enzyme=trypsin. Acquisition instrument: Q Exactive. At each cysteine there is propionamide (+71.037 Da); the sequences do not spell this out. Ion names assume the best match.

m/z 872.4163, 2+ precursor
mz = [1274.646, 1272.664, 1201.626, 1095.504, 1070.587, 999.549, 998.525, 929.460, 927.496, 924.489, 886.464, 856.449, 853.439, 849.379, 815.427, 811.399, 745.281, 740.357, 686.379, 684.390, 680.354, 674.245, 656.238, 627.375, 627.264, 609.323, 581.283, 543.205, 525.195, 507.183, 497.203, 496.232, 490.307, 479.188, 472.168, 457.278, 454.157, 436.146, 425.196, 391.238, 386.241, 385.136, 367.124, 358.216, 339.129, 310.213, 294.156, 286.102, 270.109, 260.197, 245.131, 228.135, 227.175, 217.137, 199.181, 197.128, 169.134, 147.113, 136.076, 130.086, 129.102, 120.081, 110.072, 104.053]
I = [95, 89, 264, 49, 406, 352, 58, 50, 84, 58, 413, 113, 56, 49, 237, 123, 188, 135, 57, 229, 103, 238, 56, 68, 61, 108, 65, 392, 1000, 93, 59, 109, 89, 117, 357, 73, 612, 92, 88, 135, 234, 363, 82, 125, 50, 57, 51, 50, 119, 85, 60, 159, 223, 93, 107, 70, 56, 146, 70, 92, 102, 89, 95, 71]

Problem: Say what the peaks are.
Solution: y1 147.113 | y2 260.197 | y3 391.238 | y4 490.307 | y6 684.390 | y7 815.427 | y8 886.464 | y9 999.549 | y10 1070.587 | y11 1201.626 | y12 1272.664 | y13(2+) 680.354 | b3 270.109 | b4 385.136 | b5 472.168 | b6 543.205 | b7 674.245 | b8 745.281 | y1-H2O 129.102 | y1-NH3 130.086 | b4-H2O 367.124 | b5-H2O 454.157 | b6-H2O 525.195 | b7-H2O 656.238 | int(ML-CO) 217.137 | int(ML) 245.131 | int(GHV) 294.156 | int(MGHV) 425.196 | imm(M) 104.053 | imm(H) 110.072

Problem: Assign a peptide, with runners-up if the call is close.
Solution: [-17.0265]-QGTDSAMALAMGHVMLK [99%]

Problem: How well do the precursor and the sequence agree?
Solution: From the calculated m/z, 872.4150, an error of +1.5 ppm follows.

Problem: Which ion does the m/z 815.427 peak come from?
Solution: At m/z 815.427 the ion is y7, which denotes the last 7 residues (MGHVMLK), charge 1+.

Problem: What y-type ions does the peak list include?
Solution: y1, y2, y3, y4, y6, y7, y8, y9, y10, y11, y12 and y13.

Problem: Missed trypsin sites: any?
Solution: Zero missed sites.